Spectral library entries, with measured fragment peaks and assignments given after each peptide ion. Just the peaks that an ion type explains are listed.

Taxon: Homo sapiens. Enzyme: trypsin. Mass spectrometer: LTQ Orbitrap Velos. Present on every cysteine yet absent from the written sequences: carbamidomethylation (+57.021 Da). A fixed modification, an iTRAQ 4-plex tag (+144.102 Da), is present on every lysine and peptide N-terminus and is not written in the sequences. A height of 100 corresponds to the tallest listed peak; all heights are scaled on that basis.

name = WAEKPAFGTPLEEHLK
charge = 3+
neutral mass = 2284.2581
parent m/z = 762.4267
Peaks
110.071(52) "H immonium"; 120.081(10) "F immonium"; 145.108(46) "cleaved tag"; 183.149(18) "PL-CO internal"; 211.144(14) "PL internal"; 267.110(5) "EH internal"; 271.183(10) "y(3)++"; 291.216(100) "y(1)"
331.191(14) "b(1)"; 340.188(8) "PLE internal"; 400.221(6) "y(5)++"; 402.239(33) "b(4)++"; 404.300(61) "y(2)"; 450.762(6) "b(5)++"; 456.767(6) "y(6)++"; 469.230(8) "PLEE internal"
486.282(42) "b(6)++"; 505.294(52) "y(7)++"; 531.270(18) "b(3)"; 541.360(48) "y(3)"; 559.817(27) "b(7)++"; 588.327(41) "b(8)++"; 606.287(10) "PLEEH internal"; 629.847(35) "b(9)-H2O++"
638.853(30) "b(9)++"; 670.402(29) "y(4)"; 743.914(8) "b(11)++"; 756.425(24) "precursor-H2O+++"; 775.476(6) "a(4)"; 781.444(7) "y(5)-H2O"; 803.468(37) "b(4)"; 808.447(9) "b(12)++"
872.962(10) "b(13)++"; 878.014(8) "y(13)++"; 912.533(12) "y(6)"; 941.492(6) "b(14)++"; 978.045(8) "y(15)++"; 1009.582(39) "y(7)"; 1167.653(12) "y(9)"; 1258.688(10) "b(9)-H2O"
1276.699(9) "b(9)"; 1314.724(7) "y(10)"; 1482.808(6) "y(12)"
Probability correct: 0.99

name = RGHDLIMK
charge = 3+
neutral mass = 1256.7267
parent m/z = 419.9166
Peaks
104.053(1) "M immonium"; 110.071(29) "H immonium"; 145.108(8) "cleaved tag"; 167.093(1) "GH-CO internal"; 195.088(2) "GH internal"; 225.098(4) "HD-CO internal"; 239.636(2) "b(3)-NH3++"; 248.149(9) "b(3)++"
253.093(1) "HD internal"; 291.215(35) "y(1)"; 297.150(6) "b(4)-NH3++"; 305.663(100) "b(4)++"; 353.691(1) "b(5)-NH3++"; 358.233(2) "b(2)"; 362.205(22) "b(5)++"; 404.248(1) "y(2)-H2O"
422.256(53) "y(2)"; 467.297(2) "a(3)"; 495.292(7) "b(3)"; 535.340(18) "y(3)"; 593.291(3) "b(4)-NH3"; 610.319(20) "b(4)"; 648.425(5) "y(4)"; 723.404(7) "b(5)"
Probability correct: 0.99

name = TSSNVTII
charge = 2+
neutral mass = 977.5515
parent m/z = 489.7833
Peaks
132.102(7) "y(1)"; 183.113(4) "VT-H2O internal"; 187.144(10) "TI-CO internal"; 201.123(1) "VT internal"; 215.139(2) "TI internal"; 218.161(6) "a(1)"; 245.187(5) "y(2)"; 246.157(12) "b(1)"
305.194(1) "a(2)"; 315.179(1) "b(2)-H2O"; 333.189(6) "b(2)"; 392.227(3) "a(3)"; 402.212(23) "b(3)-H2O"; 420.221(14) "b(3)"; 506.269(10) "a(4)"; 516.253(25) "b(4)-H2O"
534.264(100) "b(4)"; 605.337(9) "a(5)"; 616.306(6) "b(5)-NH3"; 633.332(20) "b(5)"; 716.370(17) "b(6)-H2O"; 734.382(1) "b(6)"
Probability correct: 0.99

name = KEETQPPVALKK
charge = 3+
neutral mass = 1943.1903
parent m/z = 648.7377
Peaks
145.108(3) "cleaved tag"; 273.677(1) "b(2)++"; 282.213(1) "y(2)++"; 291.215(11) "y(1)"; 294.182(5) "PPV internal"; 338.201(7) "b(3)++"; 338.753(4) "y(3)++"; 365.218(4) "PPVA internal"
374.272(10) "y(4)++"; 379.718(8) "b(4)-H2O++"; 388.725(7) "b(4)++"; 417.308(3) "b(1)"; 423.806(3) "y(5)++"; 443.748(19) "b(5)-H2O++"; 452.753(58) "b(5)++"; 457.327(1) "ALK internal"
472.332(31) "y(6)++"; 492.273(3) "b(6)-H2O++"; 492.768(4) "b(6)-NH3++"; 501.280(14) "b(6)++"; 520.858(100) "y(7)++"; 546.350(5) "b(2)"; 549.805(2) "b(7)++"; 563.413(16) "y(2)"
576.377(5) "y(8)-NH3++"; 599.339(2) "b(8)++"; 634.857(2) "b(9)++"; 642.732(7) "precursor-H2O+++"; 643.065(17) "precursor-NH3+++"; 653.447(3) "PVALK internal"; 675.395(9) "b(3)"; 676.496(12) "y(3)"
747.535(28) "y(4)"; 750.501(3) "PPVALK internal"; 758.431(12) "b(4)-H2O"; 776.443(6) "b(4)"; 827.502(2) "b(11)++"; 846.604(11) "y(5)"; 876.504(5) "a(5)"; 886.491(9) "b(5)-H2O"
904.499(43) "b(5)"; 943.656(34) "y(6)"; 1040.709(19) "y(7)"
Probability correct: 0.99

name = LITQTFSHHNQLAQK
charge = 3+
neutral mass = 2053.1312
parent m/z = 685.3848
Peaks
110.071(32) "H immonium"; 145.108(10) "cleaved tag"; 212.104(7) "TQ-H2O internal"; 215.139(7) "IT internal"; 230.114(32) "TQ internal"; 243.109(8) "NQ internal"; 252.111(10) "HN internal"; 275.125(4) "HH internal"
291.216(75) "y(1)"; 313.152(9) "TQT-H2O internal"; 331.162(10) "TQT internal"; 344.148(6) "SHH-H2O internal"; 356.194(4) "NQL internal"; 362.159(4) "SHH internal"; 380.170(4) "HNQ internal"; 401.265(17) "y(2)-H2O"
402.247(32) "y(2)-NH3"; 419.275(32) "y(2)"; 444.248(9) "ITQT internal"; 483.272(8) "y(7)-NH3++"; 490.313(100) "y(3)"; 491.783(32) "y(7)++"; 560.313(19) "y(8)++"; 594.823(22) "y(9)-H2O++"
603.397(53) "y(4)"; 662.353(5) "b(10)++"; 668.358(30) "y(10)-H2O++"; 714.430(21) "y(5)-NH3"; 718.882(38) "y(11)-H2O++"; 726.382(9) "b(11)++"; 731.457(25) "y(5)"; 828.476(10) "y(6)-NH3"
833.435(78) "y(13)-H2O++"; 845.499(49) "y(6)"; 882.475(4) "b(14)++"; 889.979(6) "y(14)-H2O++"; 982.558(17) "y(7)"; 1119.615(4) "y(8)"; 1188.637(8) "y(9)-H2O"; 1335.708(5) "y(10)-H2O"
Probability correct: 0.99

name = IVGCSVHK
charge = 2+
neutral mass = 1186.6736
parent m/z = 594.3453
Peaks
110.072(39) "H immonium"; 133.044(3) "C(cam) immonium"; 218.061(2) "GC internal"; 230.200(19) "a(1)"; 237.136(2) "VH internal"; 258.195(30) "b(1)"; 273.207(2) "y(1)-H2O"; 274.190(2) "y(1)-NH3"
287.082(5) "GCS-H2O internal"; 291.217(100) "y(1)"; 305.094(2) "GCS internal"; 317.129(3) "VGC internal"; 329.270(2) "a(2)"; 357.264(7) "b(2)"; 404.162(2) "VGCS internal"; 410.266(9) "y(2)-H2O"
414.287(8) "b(3)"; 428.277(75) "y(2)"; 527.348(9) "y(3)"; 546.322(5) "a(4)"; 574.318(5) "b(4)"; 614.379(9) "y(4)"; 633.355(2) "a(5)"; 643.340(12) "b(5)-H2O"
661.350(7) "b(5)"; 742.409(6) "b(6)-H2O"; 774.408(4) "y(5)"; 831.432(13) "y(6)"; 930.501(9) "y(7)"
Probability correct: 0.99